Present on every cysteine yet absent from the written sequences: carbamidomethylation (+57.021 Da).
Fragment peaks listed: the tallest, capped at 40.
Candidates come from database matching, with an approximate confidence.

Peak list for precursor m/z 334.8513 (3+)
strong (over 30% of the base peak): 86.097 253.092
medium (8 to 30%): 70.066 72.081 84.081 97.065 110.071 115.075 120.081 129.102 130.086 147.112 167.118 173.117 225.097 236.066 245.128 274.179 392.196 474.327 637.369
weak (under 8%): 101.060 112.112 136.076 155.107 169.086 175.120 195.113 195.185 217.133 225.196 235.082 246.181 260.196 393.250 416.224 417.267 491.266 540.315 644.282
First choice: LDHPFFVK, 0.99
Modifications: none
Precursor mass error: -1.4 ppm
Matched intensity: 68%
Bond coverage: 5 of 7
Marked peaks: 70.07 [imm(P)]; 72.08 [imm(V)]; 84.08 [imm(K-NH3)]; 86.10 [imm(L/I)]; 110.07 [imm(H)]; 120.08 [imm(F)]; 129.10 [y1-H2O]; 130.09 [y1-NH3]; 147.11 [y1]; 217.13 [int PF-CO]; 225.10 [int DH-CO]; 245.13 [int PF]; 246.18 [y2]; 253.09 [int DH]; 392.20 [int PFF]; 393.25 [y3]; 491.27 [int PFFV]; 540.32 [y4]; 637.37 [y5]

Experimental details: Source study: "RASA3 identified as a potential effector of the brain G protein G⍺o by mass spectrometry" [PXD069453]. Derived from Mus musculus. Recorded for this sample: material: whole brain lysate immunoprecipitate; treatment: anti-Gαo IP, GTPγS; dose: 100 µM nucleotide; extract: gel plug in-gel tryptic digest. Protease for the digest: trypsin. Instrument used: Q Exactive Plus.